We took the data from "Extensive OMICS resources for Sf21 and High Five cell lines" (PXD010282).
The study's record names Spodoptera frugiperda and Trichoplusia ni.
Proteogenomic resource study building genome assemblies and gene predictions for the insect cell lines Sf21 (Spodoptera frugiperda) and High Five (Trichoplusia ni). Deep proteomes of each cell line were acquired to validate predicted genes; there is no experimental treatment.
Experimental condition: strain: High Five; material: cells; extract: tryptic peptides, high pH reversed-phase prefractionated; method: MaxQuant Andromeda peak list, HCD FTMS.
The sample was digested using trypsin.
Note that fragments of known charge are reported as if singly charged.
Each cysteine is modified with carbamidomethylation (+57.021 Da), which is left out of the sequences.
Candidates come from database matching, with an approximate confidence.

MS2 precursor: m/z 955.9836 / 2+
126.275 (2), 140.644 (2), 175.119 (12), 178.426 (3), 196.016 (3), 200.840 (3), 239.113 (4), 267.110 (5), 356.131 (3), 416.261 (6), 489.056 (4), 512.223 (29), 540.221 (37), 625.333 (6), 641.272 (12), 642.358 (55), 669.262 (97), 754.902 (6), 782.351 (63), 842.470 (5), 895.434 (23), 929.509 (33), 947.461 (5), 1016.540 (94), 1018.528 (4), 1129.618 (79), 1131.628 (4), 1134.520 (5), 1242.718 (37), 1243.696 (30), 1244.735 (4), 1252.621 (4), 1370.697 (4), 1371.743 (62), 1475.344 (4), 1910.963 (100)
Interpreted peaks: 175.12 (y1) | 416.26 (y3) | 642.36 (y5) | 842.47 (y7) | 929.51 (y8) | 1016.54 (y9) | 1129.62 (y10) | 1242.72 (y11) | 1371.74 (y12) | 754.90 (y13++) | 540.22 (b4) | 669.26 (b5) | 782.35 (b6) | 895.43 (b7) | 625.33 (y5-NH3) | 512.22 (a4) | 641.27 (a5) | 947.46 (p-NH3++) | 1910.96 (p) | 239.11 (int. HE-CO) | 267.11 (int. HE)
ID: [Gln->pyro-Glu]-QYQHELLSSTVPEIQR (99%)
Modified residues: cyclisation to pyroglutamate on the N-terminus
Explained intensity: 91%
Backbone bonds with an ion: 10 of 15
Source protein: RNA helicase (LOC113497904, A0A7E5VZJ1)
Residues: 851-866
Organism: Trichoplusia ni
Measured neutral mass: 1909.953 Da
Residues the ladder does not order: Q1-Q3, T10-V11, P12-E13, I14-Q15